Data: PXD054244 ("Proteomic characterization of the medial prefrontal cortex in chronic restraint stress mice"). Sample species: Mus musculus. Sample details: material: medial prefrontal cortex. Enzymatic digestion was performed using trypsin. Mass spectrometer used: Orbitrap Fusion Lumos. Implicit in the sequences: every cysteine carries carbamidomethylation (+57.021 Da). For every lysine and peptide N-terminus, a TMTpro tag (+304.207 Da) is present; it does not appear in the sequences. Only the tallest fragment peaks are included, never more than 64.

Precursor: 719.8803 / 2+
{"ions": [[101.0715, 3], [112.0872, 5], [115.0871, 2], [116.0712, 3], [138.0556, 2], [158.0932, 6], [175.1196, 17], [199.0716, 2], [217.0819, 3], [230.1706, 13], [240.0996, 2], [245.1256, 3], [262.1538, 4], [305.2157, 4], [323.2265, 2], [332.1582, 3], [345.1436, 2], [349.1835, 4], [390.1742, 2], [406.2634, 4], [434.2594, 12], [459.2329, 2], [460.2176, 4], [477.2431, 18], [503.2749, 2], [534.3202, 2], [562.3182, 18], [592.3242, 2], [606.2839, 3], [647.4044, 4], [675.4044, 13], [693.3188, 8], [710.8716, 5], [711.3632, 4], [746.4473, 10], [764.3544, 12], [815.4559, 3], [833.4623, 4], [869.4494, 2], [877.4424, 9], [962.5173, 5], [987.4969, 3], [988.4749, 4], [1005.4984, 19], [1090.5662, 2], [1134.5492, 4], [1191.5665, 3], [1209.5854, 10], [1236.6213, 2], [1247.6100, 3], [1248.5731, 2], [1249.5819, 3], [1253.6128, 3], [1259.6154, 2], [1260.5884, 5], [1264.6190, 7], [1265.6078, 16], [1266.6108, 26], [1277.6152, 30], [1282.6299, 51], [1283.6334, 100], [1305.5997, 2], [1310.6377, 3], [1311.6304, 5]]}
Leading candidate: EQIASEQSSR [confident]
Mods: only the fixed ones
Monoisotopic mass: 1437.7384 Da
Bonds covered: 9 of 9
Observed mass: 1437.746 Da
Order taken from the database: none
Ions assigned:
ion	m/z
y(1) +R	175.1196
y(2) +S	262.1538
y(3) +S	349.1835
y(4) +Q	477.2431
y(5) +E	606.2839
y(6) +S	693.3188
y(7) +A	764.3544
y(8) +I	877.4424
y(9) +Q	1005.4984
b(1) +E	434.2594
b(2) +Q	562.3182
b(3) +I	675.4044
b(4) +A	746.4473
b(5) +S	833.4623
b(6) +E	962.5173
b(7) +Q	1090.5662
y(1)-17	158.0932
y(2)-17	245.1256
y(3)-17	332.1582
y(4)-18	459.2329
y(4)-17	460.2176
y(9)-18	987.4969
y(9)-17	988.4749
b(5)-18	815.4559
b(9)-17	1247.6100
a(1)	406.2634
a(2)	534.3202
a(3)	647.4044
p-18^2	710.8716
p-17^2	711.3632
int. SE-18	199.0716
int. SE	217.0819
int. SEQ	345.1436
imm(Q)	101.0715
imm(R-17)	112.0872
whole tag	305.2157